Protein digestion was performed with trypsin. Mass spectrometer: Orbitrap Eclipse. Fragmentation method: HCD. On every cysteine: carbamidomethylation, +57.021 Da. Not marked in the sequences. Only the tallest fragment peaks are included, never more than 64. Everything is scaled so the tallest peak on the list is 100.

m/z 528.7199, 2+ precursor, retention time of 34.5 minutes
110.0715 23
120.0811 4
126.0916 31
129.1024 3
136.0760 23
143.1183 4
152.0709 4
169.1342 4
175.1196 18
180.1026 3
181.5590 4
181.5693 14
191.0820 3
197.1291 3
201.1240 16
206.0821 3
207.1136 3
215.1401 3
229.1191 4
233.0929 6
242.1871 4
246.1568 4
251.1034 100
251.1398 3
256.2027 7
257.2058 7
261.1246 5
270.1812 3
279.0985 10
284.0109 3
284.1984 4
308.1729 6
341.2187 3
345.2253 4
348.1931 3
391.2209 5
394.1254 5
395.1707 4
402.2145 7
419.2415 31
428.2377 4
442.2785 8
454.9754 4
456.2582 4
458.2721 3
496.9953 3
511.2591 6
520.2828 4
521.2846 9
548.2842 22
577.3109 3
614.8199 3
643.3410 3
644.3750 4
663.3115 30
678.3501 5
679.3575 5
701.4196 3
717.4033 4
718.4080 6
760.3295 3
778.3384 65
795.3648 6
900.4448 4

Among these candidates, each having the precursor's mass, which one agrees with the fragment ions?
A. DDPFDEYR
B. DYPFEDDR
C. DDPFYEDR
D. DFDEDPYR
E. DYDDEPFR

Pick E, DYDDEPFR. Matched b and y ions per candidate: 1 for A, 3 for B, 1 for C, 1 for D and 7 for E.

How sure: confident, 99%
Fragment matches: imm(F) 120.0811, imm(Y) 136.0760, y1 175.1196, a2 251.1034, b2 279.0985, b3 394.1254, y3-17 402.2145, y3 419.2415, y4 548.2842, y5 663.3115, y6-18 760.3295, y6 778.3384